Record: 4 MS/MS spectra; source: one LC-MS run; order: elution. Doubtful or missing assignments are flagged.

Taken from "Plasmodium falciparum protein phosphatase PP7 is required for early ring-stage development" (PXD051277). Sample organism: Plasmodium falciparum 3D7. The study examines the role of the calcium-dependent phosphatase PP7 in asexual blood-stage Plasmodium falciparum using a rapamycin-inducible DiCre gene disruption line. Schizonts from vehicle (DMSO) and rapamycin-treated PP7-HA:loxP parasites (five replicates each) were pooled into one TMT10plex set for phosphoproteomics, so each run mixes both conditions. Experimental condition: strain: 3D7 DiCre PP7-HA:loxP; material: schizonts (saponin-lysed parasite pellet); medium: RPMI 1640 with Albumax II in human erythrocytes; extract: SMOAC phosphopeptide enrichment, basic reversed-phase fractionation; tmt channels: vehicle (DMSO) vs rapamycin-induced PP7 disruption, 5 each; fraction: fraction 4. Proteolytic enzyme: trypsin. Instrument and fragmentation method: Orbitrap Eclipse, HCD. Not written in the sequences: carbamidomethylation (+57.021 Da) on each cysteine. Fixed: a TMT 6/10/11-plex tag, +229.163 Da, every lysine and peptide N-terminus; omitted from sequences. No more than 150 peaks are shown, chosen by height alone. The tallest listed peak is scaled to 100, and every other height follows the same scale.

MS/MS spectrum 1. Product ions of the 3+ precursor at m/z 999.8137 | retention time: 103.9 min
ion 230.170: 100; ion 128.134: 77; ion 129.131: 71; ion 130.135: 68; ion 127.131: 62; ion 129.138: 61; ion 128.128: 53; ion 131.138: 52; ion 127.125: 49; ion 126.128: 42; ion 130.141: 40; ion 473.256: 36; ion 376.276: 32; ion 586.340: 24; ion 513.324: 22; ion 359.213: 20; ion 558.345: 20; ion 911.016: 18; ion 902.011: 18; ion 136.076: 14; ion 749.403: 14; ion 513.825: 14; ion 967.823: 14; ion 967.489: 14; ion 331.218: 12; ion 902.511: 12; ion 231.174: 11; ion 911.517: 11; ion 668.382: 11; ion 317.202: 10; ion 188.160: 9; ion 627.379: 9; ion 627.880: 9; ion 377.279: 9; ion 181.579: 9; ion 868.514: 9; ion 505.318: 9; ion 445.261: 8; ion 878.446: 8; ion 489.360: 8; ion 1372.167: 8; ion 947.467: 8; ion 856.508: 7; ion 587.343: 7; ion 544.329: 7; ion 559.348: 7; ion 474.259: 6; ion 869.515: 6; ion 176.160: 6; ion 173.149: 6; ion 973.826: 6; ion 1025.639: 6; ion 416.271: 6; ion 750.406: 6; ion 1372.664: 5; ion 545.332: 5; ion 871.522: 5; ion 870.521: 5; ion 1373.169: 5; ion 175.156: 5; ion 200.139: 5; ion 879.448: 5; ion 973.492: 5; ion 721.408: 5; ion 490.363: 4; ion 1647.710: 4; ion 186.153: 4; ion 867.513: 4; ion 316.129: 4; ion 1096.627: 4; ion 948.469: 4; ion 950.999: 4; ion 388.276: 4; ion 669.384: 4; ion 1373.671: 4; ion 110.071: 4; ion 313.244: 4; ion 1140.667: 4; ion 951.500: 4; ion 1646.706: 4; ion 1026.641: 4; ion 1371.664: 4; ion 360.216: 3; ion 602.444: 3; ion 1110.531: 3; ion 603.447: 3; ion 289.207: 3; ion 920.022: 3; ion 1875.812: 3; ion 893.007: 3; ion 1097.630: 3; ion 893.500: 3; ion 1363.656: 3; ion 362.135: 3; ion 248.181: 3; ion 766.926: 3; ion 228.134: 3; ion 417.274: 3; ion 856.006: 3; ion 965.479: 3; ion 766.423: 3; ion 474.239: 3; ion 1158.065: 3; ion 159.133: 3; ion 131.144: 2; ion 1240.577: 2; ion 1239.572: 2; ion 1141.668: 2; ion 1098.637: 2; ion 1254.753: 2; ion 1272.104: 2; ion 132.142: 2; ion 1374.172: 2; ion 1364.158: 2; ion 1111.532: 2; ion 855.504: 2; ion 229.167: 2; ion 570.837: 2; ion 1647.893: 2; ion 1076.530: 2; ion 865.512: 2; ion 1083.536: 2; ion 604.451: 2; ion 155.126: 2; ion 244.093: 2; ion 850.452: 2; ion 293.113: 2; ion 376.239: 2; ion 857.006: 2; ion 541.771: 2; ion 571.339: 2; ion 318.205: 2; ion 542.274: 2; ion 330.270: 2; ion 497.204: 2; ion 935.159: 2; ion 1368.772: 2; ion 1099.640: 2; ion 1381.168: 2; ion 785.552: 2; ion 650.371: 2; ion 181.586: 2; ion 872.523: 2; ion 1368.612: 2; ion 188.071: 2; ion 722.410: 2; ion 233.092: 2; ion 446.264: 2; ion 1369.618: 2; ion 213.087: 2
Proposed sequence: ENIYES(+79.97)YEEYDIDKYEK (confidence 98%)
Identified fragments: {"376.276": "y_1", "505.318": "y_2", "668.382": "y_3", "1025.639": "y_4", "513.324": "y_4^2", "1140.667": "y_5", "570.837": "y_5^2", "627.379": "y_6^2", "1368.772": "y_7", "766.423": "y_8^2", "359.213": "b_1", "473.256": "b_2", "586.340": "b_3", "749.403": "b_4", "878.446": "b_5", "650.371": "y_3-H2O", "947.467": "b_6-H3PO4", "1110.531": "b_7-H3PO4", "1239.572": "b_8-H3PO4", "1368.612": "b_9-H3PO4", "1646.706": "b_11-H3PO4", "331.218": "a_1", "445.261": "a_2", "558.345": "a_3", "721.408": "a_4", "850.452": "a_5", "200.139": "NI-CO internal", "228.134": "NI internal", "293.113": "YE internal", "136.076": "imm. Y", "230.170": "tag ion", "126.128": "tag reporter", "127.125": "tag reporter", "127.131": "tag reporter", "128.128": "tag reporter", "128.134": "tag reporter", "129.131": "tag reporter", "129.138": "tag reporter", "130.135": "tag reporter", "130.141": "tag reporter", "131.138": "tag reporter", "131.144": "tag reporter", "132.142": "tag reporter+i", "231.174": "tag ion+i", "360.216": "b_1+i", "377.279": "y_1+i", "446.264": "a_2+i", "474.259": "b_2+i", "513.825": "y_4^2+i", "559.348": "a_3+i", "571.339": "y_5^2+i", "587.343": "b_3+i", "627.880": "y_6^2+i", "669.384": "y_3+i", "722.410": "a_4+i", "750.406": "b_4+i", "766.926": "y_8^2+i", "879.448": "b_5+i", "948.469": "b_6-H3PO4+i", "1026.641": "y_4+i", "1111.532": "b_7-H3PO4+i", "1141.668": "y_5+i", "1240.577": "b_8-H3PO4+i", "1369.618": "b_9-H3PO4+i", "1647.710": "b_11-H3PO4+i"}

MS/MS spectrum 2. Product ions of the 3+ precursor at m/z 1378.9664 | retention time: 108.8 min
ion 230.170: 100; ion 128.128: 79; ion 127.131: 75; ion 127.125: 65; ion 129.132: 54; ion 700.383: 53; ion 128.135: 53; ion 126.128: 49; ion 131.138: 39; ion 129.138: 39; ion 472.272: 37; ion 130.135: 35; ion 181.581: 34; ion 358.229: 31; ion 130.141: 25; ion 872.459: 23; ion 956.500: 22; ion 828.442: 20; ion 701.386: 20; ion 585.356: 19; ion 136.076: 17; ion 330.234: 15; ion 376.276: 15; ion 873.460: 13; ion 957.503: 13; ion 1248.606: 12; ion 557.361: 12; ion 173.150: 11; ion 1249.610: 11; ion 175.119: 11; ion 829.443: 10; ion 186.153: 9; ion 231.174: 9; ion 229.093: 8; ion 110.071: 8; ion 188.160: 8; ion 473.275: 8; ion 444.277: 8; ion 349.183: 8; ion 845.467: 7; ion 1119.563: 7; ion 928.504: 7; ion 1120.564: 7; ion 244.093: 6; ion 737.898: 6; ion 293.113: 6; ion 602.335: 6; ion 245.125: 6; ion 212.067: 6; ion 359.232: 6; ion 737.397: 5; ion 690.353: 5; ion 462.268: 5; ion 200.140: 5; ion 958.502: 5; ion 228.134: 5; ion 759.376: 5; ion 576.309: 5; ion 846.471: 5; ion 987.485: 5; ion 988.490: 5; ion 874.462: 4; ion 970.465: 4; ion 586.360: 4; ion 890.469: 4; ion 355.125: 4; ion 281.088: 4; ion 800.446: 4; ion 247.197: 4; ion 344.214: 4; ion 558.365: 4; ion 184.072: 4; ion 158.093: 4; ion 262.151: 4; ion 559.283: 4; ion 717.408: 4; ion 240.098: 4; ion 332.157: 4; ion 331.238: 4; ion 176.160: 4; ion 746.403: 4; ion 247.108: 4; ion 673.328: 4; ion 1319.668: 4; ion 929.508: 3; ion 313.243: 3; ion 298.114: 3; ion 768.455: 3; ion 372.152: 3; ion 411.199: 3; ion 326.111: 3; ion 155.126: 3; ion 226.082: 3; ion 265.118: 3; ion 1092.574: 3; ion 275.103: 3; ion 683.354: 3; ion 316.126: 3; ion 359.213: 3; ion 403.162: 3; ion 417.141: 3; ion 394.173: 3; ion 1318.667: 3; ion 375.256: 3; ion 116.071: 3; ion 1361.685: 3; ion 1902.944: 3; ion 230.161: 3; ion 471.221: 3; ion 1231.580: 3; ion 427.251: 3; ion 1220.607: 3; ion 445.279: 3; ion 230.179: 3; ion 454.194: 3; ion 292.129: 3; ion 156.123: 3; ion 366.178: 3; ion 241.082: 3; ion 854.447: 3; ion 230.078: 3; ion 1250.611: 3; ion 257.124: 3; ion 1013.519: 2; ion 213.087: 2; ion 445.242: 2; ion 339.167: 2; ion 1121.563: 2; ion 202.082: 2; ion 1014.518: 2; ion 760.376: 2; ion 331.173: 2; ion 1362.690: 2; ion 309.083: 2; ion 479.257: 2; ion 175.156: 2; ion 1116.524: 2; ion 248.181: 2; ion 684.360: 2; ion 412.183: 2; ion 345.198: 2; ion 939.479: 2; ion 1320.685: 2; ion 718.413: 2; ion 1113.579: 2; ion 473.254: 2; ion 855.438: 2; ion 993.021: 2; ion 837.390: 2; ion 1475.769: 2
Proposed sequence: QNIDQQYEINNSY(+79.97)DVISNDKEDIS(+79.97)NNLSSR selected as M+1 (confidence 45%); else QNIDQQYEINNS(+79.97)YDVISNDKEDIS(+79.97)NNLSSR selected as M+1 (confidence 30%); else QNIDQQYEINNSYDVIS(+79.97)NDKEDIS(+79.97)NNLSSR selected as M+1 (confidence 25%)
Positional isomers that this scan does not fully resolve.
Identified fragments, assuming the first: {"175.119": "y_1", "262.151": "y_2", "349.183": "y_3", "462.268": "y_4", "576.309": "y_5", "690.353": "y_6", "358.229": "b_1", "472.272": "b_2", "585.356": "b_3", "700.383": "b_4", "828.442": "b_5", "956.500": "b_6", "1119.563": "b_7", "1248.606": "b_8", "1361.685": "b_9", "158.093": "y_1-NH3", "245.125": "y_2-NH3", "331.173": "y_3-H2O", "332.157": "y_3-NH3", "445.242": "y_4-NH3", "559.283": "y_5-NH3", "673.328": "y_6-NH3", "759.376": "y_7-H3PO4", "872.459": "y_8-H3PO4", "987.485": "y_9-H3PO4", "1116.524": "y_10-H3PO4", "737.397": "y_11-H3PO4^2", "683.354": "b_4-NH3", "939.479": "b_6-NH3", "1231.580": "b_8-NH3", "330.234": "a_1", "444.277": "a_2", "557.361": "a_3", "800.446": "a_5", "928.504": "a_6", "1220.607": "a_8", "184.072": "NS-H2O internal", "200.140": "NI-CO internal", "202.082": "NS internal", "228.134": "NI internal", "229.093": "NN internal", "230.078": "ND internal", "244.093": "DQ internal", "257.124": "QQ internal", "265.118": "YE-CO internal", "275.103": "YE-H2O internal", "281.088": "IS(+79.97) internal", "292.129": "QY internal", "293.113": "YE internal", "298.114": "NNS-H2O internal", "316.126": "NNS internal", "372.152": "DQQ internal", "471.221": "NIDQ internal", "602.335": "DKE internal", "136.076": "imm. Y", "230.170": "tag ion", "126.128": "tag reporter", "127.125": "tag reporter", "127.131": "tag reporter", "128.128": "tag reporter", "128.135": "tag reporter", "129.132": "tag reporter", "129.138": "tag reporter", "130.135": "tag reporter", "130.141": "tag reporter", "131.138": "tag reporter", "231.174": "tag ion+i", "331.238": "a_1+i", "359.232": "b_1+i", "445.279": "a_2+i", "473.275": "b_2+i", "558.365": "a_3+i", "586.360": "b_3+i", "684.360": "b_4-NH3+i", "701.386": "b_4+i", "737.898": "y_11-H3PO4^2+i", "760.376": "y_7-H3PO4+i", "829.443": "b_5+i", "873.460": "y_8-H3PO4+i", "874.462": "y_8-H3PO4+2i", "929.508": "a_6+i", "957.503": "b_6+i", "958.502": "b_6+2i", "988.490": "y_9-H3PO4+i", "1120.564": "b_7+i", "1121.563": "b_7+2i", "1249.610": "b_8+i", "1250.611": "b_8+2i", "1362.690": "b_9+i"}

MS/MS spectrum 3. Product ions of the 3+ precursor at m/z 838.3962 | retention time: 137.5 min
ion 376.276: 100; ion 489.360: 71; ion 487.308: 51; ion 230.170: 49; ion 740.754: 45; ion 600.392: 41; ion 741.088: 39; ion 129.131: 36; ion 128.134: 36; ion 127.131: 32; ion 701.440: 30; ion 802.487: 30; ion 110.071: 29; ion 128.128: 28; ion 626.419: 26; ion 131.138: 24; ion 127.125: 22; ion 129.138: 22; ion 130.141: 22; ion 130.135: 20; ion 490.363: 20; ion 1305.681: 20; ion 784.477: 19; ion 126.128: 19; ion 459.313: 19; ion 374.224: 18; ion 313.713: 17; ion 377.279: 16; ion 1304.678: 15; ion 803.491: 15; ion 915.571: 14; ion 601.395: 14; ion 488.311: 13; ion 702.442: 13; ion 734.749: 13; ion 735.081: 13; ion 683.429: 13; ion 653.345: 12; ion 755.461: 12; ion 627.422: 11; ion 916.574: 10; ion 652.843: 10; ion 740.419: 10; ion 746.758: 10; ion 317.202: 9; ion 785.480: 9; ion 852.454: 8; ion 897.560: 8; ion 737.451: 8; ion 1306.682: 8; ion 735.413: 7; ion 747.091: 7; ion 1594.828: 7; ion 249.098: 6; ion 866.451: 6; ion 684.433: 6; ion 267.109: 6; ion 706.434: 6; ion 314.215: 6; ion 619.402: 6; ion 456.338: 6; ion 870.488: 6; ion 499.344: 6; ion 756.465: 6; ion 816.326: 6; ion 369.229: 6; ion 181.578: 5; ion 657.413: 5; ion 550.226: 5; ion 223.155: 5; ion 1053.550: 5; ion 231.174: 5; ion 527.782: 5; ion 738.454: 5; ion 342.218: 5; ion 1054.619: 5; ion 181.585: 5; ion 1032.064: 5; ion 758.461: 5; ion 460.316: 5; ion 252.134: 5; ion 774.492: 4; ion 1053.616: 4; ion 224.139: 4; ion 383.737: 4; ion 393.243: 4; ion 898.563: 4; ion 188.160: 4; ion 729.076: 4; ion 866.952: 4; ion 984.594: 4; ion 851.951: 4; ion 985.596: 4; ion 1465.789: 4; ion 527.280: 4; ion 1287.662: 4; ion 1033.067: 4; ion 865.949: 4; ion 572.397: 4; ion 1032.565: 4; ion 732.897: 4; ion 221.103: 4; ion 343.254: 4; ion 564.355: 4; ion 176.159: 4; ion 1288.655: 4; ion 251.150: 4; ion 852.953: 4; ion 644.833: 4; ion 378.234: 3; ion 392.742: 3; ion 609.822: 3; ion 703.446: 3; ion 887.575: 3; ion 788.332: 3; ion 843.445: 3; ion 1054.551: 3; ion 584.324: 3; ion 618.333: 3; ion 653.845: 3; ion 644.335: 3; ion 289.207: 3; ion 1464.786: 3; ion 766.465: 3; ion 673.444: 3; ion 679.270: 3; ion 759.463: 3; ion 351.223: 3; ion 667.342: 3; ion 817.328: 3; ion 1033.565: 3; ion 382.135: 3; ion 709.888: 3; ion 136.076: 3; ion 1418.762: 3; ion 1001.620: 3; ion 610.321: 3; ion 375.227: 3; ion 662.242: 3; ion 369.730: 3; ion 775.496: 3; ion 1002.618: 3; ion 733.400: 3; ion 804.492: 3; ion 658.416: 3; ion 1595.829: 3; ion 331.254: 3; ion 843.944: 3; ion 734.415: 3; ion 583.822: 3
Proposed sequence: SGILTTLS(+79.97)S(+79.97)LS(+79.97)NDEHIK (confidence 98%)
Identified fragments: {"376.276": "y_1", "489.360": "y_2", "626.419": "y_3", "313.713": "y_3^2", "755.461": "y_4", "378.234": "y_4^2", "870.488": "y_5", "317.202": "b_1", "374.224": "b_2", "487.308": "b_3", "600.392": "b_4", "701.440": "b_5", "802.487": "b_6", "915.571": "b_7", "737.451": "y_4-H2O", "369.229": "y_4-H2O^2", "1053.550": "y_7-H3PO4", "527.280": "y_7-H3PO4^2", "583.822": "y_8-H3PO4^2", "683.429": "b_5-H2O", "784.477": "b_6-H2O", "897.560": "b_7-H2O", "984.594": "b_8-H3PO4", "289.207": "a_1", "459.313": "a_3", "572.397": "a_4", "673.444": "a_5", "774.492": "a_6", "887.575": "a_7", "223.155": "HI-CO internal", "249.098": "EH-H2O internal", "251.150": "HI internal", "267.109": "EH internal", "382.135": "TLS(+79.97) internal", "110.071": "imm. H", "230.170": "tag ion", "126.128": "tag reporter", "127.125": "tag reporter", "127.131": "tag reporter", "128.128": "tag reporter", "128.134": "tag reporter", "129.131": "tag reporter", "129.138": "tag reporter", "130.135": "tag reporter", "130.141": "tag reporter", "131.138": "tag reporter", "231.174": "tag ion+i", "314.215": "y_3^2+i", "369.730": "y_4-H2O^2+i", "375.227": "b_2+i", "377.279": "y_1+i", "460.316": "a_3+i", "488.311": "b_3+i", "490.363": "y_2+i", "527.782": "y_7-H3PO4^2+i", "584.324": "y_8-H3PO4^2+i", "601.395": "b_4+i", "627.422": "y_3+i", "684.433": "b_5-H2O+i", "702.442": "b_5+i", "703.446": "b_5+2i", "738.454": "y_4-H2O+i", "756.465": "y_4+i", "775.496": "a_6+i", "785.480": "b_6-H2O+i", "803.491": "b_6+i", "804.492": "b_6+2i", "898.563": "b_7-H2O+i", "916.574": "b_7+i", "985.596": "b_8-H3PO4+i", "1054.551": "y_7-H3PO4+i"}

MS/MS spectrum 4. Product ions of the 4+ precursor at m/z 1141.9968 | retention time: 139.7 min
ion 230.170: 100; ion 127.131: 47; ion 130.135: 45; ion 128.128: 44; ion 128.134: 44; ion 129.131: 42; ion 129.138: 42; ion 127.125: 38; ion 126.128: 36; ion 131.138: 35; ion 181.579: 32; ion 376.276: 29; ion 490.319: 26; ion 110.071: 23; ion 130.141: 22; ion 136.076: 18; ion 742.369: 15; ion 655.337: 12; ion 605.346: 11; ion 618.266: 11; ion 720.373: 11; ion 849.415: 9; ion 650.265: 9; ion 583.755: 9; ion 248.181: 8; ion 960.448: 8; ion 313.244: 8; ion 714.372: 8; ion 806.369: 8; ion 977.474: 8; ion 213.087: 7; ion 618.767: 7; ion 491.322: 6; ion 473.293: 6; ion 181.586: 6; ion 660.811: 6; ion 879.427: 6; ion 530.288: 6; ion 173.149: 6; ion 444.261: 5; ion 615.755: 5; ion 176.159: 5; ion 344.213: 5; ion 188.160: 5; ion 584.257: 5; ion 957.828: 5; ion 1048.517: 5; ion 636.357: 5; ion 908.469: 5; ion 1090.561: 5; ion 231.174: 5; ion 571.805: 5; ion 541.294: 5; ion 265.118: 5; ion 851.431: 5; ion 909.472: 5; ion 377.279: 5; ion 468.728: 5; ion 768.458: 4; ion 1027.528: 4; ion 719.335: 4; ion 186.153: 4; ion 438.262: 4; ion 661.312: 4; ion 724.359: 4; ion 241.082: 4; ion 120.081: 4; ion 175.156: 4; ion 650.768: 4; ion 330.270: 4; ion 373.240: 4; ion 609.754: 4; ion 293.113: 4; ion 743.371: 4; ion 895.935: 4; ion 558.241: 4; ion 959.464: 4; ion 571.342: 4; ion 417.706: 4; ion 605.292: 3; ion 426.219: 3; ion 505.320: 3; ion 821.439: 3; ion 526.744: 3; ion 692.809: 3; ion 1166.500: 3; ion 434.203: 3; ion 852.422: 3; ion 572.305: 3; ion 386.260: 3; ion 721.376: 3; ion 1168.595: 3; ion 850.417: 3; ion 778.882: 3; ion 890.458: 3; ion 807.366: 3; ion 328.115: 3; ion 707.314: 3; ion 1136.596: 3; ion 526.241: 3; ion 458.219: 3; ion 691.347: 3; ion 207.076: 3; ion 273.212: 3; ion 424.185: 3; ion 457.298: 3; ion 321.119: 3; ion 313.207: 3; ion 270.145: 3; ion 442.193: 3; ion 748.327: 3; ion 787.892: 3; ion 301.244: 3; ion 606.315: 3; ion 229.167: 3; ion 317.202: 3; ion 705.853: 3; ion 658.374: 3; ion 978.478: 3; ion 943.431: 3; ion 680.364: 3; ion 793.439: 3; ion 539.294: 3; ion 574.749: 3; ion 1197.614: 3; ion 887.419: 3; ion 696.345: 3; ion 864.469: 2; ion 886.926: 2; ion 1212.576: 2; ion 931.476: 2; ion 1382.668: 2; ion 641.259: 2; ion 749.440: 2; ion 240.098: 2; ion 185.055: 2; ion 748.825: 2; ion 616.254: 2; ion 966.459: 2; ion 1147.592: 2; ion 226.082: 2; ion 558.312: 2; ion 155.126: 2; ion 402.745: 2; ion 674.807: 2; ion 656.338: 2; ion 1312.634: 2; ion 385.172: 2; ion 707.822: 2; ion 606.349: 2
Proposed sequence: M(+15.99)NNNSHGDDS(+79.97)ITYDS(+79.97)DIYKDVYEYIQEDDNK selected as M+1 (confidence 25%); else M(+15.99)NNNSHGDDS(+79.97)IT(+79.97)YDSDIYKDVYEYIQEDDNK selected as M+1 (confidence 10%); else M(+15.99)NNNSHGDDS(+79.97)ITY(+79.97)DSDIYKDVYEYIQEDDNK selected as M+1 (confidence 10%); else M(+15.99)NNNSHGDDS(+79.97)ITYDSDIYKDVY(+79.97)EYIQEDDNK selected as M+1 (confidence 10%)
Positional isomers that this scan does not fully resolve.
Identified fragments, assuming the first: {"376.276": "y_1", "490.319": "y_2", "605.346": "y_3", "720.373": "y_4", "849.415": "y_5", "977.474": "y_6", "1090.561": "y_7", "1382.668": "y_9", "605.292": "b_3", "719.335": "b_4", "806.369": "b_5", "943.431": "b_6", "558.241": "b_8^2", "615.755": "b_9^2", "473.293": "y_2-NH3", "959.464": "y_6-H2O", "960.448": "y_6-NH3", "541.294": "b_3-CH4SO", "655.337": "b_4-CH4SO", "742.369": "b_5-CH4SO", "879.427": "b_6-CH4SO", "1166.500": "b_9-CH4SO", "650.265": "b_10-H3PO4^2", "636.357": "YKD internal", "749.440": "DIYK internal", "110.071": "imm. H", "136.076": "imm. Y", "230.170": "tag ion", "126.128": "tag reporter", "127.125": "tag reporter", "127.131": "tag reporter", "128.128": "tag reporter", "128.134": "tag reporter", "129.131": "tag reporter", "129.138": "tag reporter", "130.135": "tag reporter", "130.141": "tag reporter", "131.138": "tag reporter", "231.174": "tag ion+i", "377.279": "y_1+i", "491.322": "y_2+i", "606.349": "y_3+i", "616.254": "b_9^2+i", "650.768": "b_10-H3PO4^2+i", "656.338": "b_4-CH4SO+i", "721.376": "y_4+i", "743.371": "b_5-CH4SO+i", "807.366": "b_5+i", "850.417": "y_5+i", "978.478": "y_6+i"}